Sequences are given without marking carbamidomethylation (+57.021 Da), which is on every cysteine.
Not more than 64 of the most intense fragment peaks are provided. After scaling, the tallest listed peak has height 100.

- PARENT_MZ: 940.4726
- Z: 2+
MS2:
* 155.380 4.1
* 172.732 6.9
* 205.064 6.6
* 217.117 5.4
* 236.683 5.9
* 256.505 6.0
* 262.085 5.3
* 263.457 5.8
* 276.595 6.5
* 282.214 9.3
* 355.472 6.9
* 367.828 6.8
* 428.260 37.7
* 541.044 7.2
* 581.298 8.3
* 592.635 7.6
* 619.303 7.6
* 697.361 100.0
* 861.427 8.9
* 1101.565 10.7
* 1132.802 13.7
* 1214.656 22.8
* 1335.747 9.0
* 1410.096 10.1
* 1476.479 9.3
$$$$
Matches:
* M[Oxidation]GGFGSIIQLYPGDGPVR | 0.90
Elemental formula: C84H130N22O25S
Calculated monoisotopic mass: 1878.9298 Da
Share of listed intensity explained: 56%
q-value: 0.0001
Protein: tRNA (adenine(58)-N(1))-methyltransferase non-catalytic subunit TRM6 (Trmt6, Q8CE96)
Position in protein: 222-239
Taxon: Mus musculus
Order not fixed by the main ion series: M1-G2, F4-I7, Q9-Y11, P12-D14, G15-R18
Peak assignments: y4 428.260, y7 697.361, y10 1101.565, y11 1214.656, b2 205.064, b3 262.085

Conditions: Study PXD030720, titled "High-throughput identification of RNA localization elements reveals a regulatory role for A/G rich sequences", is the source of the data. The sample was taken from Mus musculus. Experimental condition: material: RNA pull-down eluate from differentiated neuronal cell lysate; extract: desthiobiotinylated RNA affinity purification. Protein cleavage by trypsin. Data acquired on Q Exactive HF. These are deconvoluted peaks, so an ion of higher charge, the precursor included, can appear at its 1+ m/z.